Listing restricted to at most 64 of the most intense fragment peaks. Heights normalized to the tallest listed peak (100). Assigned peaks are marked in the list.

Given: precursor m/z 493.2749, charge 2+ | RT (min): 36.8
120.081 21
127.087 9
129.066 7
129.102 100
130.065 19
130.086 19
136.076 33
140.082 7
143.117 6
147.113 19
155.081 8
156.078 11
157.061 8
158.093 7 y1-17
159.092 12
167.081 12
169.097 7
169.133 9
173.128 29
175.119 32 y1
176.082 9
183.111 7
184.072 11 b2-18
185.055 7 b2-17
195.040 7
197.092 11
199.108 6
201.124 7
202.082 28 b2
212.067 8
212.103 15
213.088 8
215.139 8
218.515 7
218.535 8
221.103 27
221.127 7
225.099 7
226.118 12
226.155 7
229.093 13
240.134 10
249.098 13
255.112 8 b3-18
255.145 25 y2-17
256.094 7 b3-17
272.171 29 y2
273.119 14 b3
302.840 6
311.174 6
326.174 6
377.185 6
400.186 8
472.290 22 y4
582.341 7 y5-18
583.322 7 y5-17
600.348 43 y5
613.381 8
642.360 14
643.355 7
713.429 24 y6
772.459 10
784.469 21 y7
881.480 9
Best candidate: NSAIQSLPR (firm)
Modified residues: none
Formula: C41H72N14O14
Intensity explained: 32%
Bonds covered: 6 of 8
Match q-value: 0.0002
Observed mass: 984.535 Da

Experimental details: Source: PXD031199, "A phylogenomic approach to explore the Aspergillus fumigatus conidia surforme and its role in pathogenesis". Experimental condition: material: conidial surface peptides (trypsin shaving); medium: potato dextrose agar. Protease: trypsin. Acquired on Q Exactive HF.